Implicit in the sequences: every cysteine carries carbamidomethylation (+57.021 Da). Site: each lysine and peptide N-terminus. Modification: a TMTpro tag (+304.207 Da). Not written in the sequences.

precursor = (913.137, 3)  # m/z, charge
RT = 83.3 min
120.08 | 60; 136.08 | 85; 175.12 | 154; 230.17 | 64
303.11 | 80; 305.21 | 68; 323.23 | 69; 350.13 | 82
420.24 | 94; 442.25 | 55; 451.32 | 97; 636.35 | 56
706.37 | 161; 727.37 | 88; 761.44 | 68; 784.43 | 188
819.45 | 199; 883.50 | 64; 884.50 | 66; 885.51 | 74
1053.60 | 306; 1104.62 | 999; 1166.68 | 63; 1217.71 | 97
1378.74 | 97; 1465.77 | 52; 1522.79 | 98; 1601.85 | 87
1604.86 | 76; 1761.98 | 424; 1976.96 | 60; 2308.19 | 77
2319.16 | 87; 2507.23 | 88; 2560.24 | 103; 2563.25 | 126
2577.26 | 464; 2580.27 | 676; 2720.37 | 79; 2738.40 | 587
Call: unknown

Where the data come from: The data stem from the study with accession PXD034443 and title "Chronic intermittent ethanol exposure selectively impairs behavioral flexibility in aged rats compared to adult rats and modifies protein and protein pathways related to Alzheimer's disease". Sample organism: Rattus norvegicus. Experimental condition: material: hippocampus; time: aged (70 weeks old at start); tmt mix: ethanol gavage and water gavage rats; fraction: 17. The peptides come from proteins digested with trypsin. Instrument = Q Exactive HF.